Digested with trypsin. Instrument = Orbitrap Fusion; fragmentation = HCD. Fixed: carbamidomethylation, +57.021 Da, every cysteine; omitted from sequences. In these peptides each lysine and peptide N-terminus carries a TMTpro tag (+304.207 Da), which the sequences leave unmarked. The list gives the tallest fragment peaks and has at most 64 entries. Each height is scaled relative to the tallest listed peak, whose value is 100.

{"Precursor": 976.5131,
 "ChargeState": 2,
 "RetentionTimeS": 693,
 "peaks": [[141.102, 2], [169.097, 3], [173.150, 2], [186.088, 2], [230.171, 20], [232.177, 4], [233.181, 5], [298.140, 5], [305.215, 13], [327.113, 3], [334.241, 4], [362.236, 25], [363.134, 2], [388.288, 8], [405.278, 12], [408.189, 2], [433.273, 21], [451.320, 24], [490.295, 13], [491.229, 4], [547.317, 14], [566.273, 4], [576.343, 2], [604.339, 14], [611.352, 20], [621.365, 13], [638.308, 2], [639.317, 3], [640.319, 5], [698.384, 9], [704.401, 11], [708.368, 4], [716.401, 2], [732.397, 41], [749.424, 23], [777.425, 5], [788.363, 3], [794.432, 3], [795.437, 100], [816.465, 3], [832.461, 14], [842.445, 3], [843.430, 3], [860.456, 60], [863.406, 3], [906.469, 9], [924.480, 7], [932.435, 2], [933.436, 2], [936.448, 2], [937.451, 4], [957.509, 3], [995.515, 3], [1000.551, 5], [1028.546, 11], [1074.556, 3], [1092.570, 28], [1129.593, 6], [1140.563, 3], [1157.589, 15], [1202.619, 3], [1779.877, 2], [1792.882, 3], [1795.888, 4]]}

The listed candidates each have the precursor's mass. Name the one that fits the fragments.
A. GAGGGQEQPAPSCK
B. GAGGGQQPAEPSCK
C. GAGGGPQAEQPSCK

Answer B: GAGGGQQPAEPSCK. Counting the matched b and y ions gives 11 for A, 17 for B and 10 for C.

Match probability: 0.99
Fragment assignments:
141.102 → int PA-CO
169.097 → int PA
186.088 → int GQ
298.140 → int PAE
305.215 → tag ion
334.241 → a_1
362.236 → b_1
405.278 → a_2
433.273 → b_2
451.320 → y_1
490.295 → b_3
547.317 → b_4
576.343 → a_5
604.339 → b_5
611.352 → y_2
698.384 → y_3
704.401 → a_6
732.397 → b_6
777.425 → y_4-H2O
795.437 → y_4
832.461 → a_7
842.445 → b_7-H2O
843.430 → b_7-NH3
860.456 → b_7
906.469 → y_5-H2O
924.480 → y_5
957.509 → b_8
995.515 → y_6
1000.551 → a_9
1028.546 → b_9
1074.556 → y_7-H2O
1092.570 → y_7
1129.593 → a_10
1140.563 → b_10-NH3
1157.589 → b_10
1202.619 → y_8-H2O